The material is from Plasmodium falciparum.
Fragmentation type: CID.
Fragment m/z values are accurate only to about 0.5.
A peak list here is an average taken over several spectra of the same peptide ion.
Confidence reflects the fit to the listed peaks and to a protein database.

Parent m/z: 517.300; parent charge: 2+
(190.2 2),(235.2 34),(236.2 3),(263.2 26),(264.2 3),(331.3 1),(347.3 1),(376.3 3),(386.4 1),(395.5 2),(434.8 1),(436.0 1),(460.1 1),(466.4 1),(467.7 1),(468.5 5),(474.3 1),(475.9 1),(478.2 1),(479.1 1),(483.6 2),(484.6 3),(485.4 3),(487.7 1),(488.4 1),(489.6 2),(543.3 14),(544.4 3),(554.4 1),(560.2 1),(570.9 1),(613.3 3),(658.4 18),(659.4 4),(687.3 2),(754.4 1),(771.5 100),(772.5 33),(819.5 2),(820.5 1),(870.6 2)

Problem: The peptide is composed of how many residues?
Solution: Residue count: 9.

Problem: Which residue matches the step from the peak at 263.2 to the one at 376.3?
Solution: The gap equals 113.1 and corresponds to leucine or isoleucine (L/I), which has a residue mass of 113.1.

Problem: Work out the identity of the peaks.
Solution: 543.3: y5; 658.4: y6 +D; 771.5: y7 +L; 870.6: y8 +V; 263.2: b2 +YV; 376.3: b3 +L; 235.2: a2; 544.4: y5 isotope; 772.5: y7 isotope

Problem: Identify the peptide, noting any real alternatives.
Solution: YVLDPVSIK
Assignment confidence: 0.99

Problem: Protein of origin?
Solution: Formate-nitrite transporter (PF3D7_0316600, O77389), residues 8 to 16.

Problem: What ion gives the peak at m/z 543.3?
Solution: Ion: y5. m/z: 543.3. Corresponds to the last 5 residues (PVSIK), charge 1+.

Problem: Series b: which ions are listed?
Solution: b2 and b3.

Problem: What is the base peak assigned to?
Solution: The annotation at m/z 771.5 is y7, which stands for the last 7 residues (LDPVSIK), charge 1+.